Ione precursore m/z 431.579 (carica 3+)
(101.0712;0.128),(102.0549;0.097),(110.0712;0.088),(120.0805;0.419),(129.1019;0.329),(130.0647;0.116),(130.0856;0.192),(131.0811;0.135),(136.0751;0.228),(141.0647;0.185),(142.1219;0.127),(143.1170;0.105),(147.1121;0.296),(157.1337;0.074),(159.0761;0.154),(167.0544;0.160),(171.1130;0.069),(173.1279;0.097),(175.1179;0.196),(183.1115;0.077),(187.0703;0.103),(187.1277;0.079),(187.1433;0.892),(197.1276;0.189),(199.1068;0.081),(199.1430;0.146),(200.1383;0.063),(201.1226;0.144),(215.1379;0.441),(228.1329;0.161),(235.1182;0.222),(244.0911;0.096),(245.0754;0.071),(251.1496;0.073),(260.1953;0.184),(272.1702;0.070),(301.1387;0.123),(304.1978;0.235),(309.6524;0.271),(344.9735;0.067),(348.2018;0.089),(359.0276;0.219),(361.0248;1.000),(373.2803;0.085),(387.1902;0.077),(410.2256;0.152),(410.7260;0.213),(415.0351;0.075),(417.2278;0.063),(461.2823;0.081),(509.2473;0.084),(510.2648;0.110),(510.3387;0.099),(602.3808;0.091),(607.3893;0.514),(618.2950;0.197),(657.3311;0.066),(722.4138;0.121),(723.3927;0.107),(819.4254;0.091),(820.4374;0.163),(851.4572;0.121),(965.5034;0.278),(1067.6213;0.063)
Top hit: ITLNEDPHILK
Probability: 0.99
Elemental formula: C58H97N15O18; Calculated monoisotopic mass: 1291.7136 Da; Intensity explained: 39%; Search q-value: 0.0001; Measured neutral mass: 1291.715 Da
Assigned peaks: {"y1": 147.1121, "y2": 260.1953, "y3": 373.2803, "y3²⁺": 187.1433, "y4": 510.3387, "y5": 607.3893, "y5²⁺": 304.1978, "y6": 722.4138, "y7": 851.4572, "y8": 965.5034, "b2": 215.1379, "y1-H2O": 129.1019, "y1-NH3": 130.0856, "y7-H2O²⁺": 417.2278, "b2-H2O": 197.1276, "internal PHI": 348.2018, "internal PHIL": 461.2823, "imm(E)": 102.0549, "imm(H)": 110.0712}

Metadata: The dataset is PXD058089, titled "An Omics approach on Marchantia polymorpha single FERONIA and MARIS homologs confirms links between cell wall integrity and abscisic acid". Organism: Marchantia polymorpha. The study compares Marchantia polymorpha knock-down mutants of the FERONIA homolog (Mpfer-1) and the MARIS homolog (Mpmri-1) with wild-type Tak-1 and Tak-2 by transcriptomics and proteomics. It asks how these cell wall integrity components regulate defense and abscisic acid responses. Conditions of this sample: run type: fraction series; material: thallus with rhizoids; pooled conditions: Tak-1, Tak-2, Mpfer-1, Mpmri-1; extract: strong cation exchange fractionation; fraction: SCX fraction 8. The proteins were cleaved with trypsin. The instrument was Q Exactive Plus, and the fragmentation method was HCD.